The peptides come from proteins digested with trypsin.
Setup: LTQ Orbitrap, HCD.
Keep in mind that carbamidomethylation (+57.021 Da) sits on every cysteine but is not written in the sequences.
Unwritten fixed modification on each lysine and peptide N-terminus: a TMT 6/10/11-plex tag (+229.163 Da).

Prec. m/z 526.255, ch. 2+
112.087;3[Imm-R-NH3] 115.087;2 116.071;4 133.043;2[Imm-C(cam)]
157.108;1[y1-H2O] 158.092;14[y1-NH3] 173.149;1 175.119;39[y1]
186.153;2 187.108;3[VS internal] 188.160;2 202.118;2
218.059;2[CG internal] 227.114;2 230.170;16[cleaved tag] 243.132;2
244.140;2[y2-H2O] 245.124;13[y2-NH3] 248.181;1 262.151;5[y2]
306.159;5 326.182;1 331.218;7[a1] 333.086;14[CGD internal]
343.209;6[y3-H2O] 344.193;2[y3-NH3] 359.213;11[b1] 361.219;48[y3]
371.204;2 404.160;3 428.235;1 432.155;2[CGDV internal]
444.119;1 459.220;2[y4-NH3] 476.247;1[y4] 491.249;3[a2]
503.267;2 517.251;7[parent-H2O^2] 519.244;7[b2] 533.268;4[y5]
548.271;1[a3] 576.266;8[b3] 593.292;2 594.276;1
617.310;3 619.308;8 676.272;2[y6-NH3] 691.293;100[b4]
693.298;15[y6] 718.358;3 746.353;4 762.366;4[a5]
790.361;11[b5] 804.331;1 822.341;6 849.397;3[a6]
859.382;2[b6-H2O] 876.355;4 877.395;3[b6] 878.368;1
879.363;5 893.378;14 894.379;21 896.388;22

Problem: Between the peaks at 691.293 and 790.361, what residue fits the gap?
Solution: Spacing 99.068 -> valine (V), residue mass 99.068.

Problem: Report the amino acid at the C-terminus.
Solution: The residue is arginine (R).

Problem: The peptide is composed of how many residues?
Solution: 7 residues.

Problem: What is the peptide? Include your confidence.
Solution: ECGDVSR (prob. 0.99)

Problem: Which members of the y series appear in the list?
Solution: y1, y2, y3, y4, y5 and y6.

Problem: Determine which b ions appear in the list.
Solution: b1, b2, b3, b4, b5 and b6.